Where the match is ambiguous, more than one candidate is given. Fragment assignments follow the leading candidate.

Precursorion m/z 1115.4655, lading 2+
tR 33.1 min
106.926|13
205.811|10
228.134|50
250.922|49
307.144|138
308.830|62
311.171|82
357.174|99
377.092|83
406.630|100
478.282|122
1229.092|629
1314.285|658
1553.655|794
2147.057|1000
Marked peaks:
  307.144 y2
  357.174 b3
  228.134 b2
What it could be:
1. VQEC(+57.02)LEDNIDESGFSAEC(+57.02)K, 0.60
Neutral mass: 2228.916 Da

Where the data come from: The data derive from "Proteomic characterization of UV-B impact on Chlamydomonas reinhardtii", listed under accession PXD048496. Sample organism: Chlamydomonas reinhardtii. Recorded for this sample: material: cells, membrane-enriched pellet; treatment: UV-B; time: 16 h; medium: High Salt Medium. Cleavage enzyme: trypsin. Run on Q Exactive HF.